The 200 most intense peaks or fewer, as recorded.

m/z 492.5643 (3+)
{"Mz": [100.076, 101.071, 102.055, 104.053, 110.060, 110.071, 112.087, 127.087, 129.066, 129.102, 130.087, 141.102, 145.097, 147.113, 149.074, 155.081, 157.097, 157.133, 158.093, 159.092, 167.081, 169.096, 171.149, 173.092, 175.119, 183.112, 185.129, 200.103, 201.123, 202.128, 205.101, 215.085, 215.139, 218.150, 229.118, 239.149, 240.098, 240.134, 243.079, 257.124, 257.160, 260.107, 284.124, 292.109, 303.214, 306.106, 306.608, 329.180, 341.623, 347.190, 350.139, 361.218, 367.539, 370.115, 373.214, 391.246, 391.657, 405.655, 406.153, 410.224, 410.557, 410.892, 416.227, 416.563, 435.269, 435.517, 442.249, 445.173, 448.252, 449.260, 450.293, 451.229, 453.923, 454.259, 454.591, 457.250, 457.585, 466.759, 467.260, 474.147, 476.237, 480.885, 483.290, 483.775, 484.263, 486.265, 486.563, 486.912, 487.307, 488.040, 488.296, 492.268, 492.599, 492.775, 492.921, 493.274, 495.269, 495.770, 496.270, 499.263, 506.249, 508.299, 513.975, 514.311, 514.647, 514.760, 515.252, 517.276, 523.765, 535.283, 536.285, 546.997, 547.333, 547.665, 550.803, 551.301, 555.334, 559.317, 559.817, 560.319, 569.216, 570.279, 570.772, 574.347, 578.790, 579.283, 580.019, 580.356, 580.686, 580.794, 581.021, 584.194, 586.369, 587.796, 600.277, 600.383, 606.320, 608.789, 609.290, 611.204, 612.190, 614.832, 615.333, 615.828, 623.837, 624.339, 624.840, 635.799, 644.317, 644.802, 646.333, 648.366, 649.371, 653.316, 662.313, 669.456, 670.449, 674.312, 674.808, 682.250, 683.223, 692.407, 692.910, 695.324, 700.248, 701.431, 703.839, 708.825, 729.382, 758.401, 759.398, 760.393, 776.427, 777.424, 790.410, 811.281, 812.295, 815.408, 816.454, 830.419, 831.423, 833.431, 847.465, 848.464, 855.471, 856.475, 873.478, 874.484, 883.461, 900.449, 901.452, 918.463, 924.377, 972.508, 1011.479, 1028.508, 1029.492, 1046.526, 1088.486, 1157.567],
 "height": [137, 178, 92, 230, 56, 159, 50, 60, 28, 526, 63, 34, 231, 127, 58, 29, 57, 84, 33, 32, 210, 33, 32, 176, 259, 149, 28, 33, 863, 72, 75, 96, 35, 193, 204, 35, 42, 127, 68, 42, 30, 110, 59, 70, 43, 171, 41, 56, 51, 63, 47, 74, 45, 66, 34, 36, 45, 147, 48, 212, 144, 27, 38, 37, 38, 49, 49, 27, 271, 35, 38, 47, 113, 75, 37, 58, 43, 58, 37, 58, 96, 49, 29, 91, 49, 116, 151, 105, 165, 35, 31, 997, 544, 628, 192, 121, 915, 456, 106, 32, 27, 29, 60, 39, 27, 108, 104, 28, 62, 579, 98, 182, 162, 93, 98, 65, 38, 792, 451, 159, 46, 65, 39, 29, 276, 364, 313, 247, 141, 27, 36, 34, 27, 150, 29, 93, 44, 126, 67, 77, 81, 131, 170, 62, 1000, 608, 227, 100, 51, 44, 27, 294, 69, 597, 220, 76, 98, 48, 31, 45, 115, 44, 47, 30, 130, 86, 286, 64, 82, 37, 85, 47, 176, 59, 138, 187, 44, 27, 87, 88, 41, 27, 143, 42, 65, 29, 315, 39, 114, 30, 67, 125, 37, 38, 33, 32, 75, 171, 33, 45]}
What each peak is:
101.071 → a1
102.055 → imm(E)
104.053 → imm(M)
110.071 → imm(H)
112.087 → imm(R-17)
158.093 → y1-17
175.119 → y1
243.079 → b2-17
257.160 → y2-17
260.107 → b2
306.106 → b5-18^2
306.608 → b5-18^2 M+1
329.180 → internal-QLS
341.623 → b6-18^2
361.218 → y3
370.115 → internal-CEH
405.655 → b7-18^2
406.153 → b7-18^2 M+1
448.252 → y4
474.147 → b4-18
486.563 → precursor-18^3
517.276 → y5-18
535.283 → y5
536.285 → y5 M+1
600.277 → y11-17^2
608.789 → y11^2
609.290 → y11^2 M+1
611.204 → b5-18
612.190 → b5-17
648.366 → y6
649.371 → y6 M+1
674.312 → y12^2
674.808 → y12^2 M+1
682.250 → b6-18
683.223 → b6-17
700.248 → b6
759.398 → y7-17
776.427 → y7
777.424 → y7 M+1
811.281 → b7-17
847.465 → y8
848.464 → y8 M+1
924.377 → b8-17
Putative peptide: QMCEHAQLSSSVR, 0.99
Molecular formula: C58H98N20O21S2
Theoretical neutral mass: 1474.6657 Da
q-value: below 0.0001
From protein: Transcriptional regulator MraZ (mraZ, B2UPK9)
Observed mass: 1474.671 Da
Residues the ladder does not order: C3-H5, S11-V12
Probable co-eluting peptide: ATMQQQKWEEAK/3 at m/z 493.24, with y1 147.113, b2 173.092, y2 218.150, y3 347.190, y4 476.237, y5 662.313, y6 790.410, y7 918.463, y8 1046.526

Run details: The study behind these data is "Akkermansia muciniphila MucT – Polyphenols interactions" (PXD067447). Sample source (organism): Akkermansia muciniphila ATCC BAA-835. Recorded for this sample: strain: MucT (ATCC BAA-835); material: cells; medium: basal medium; treatment: vehicle control; time: 21 h. The enzyme used for digestion was trypsin. Fragmentation: HCD; instrument: Orbitrap Exploris 480.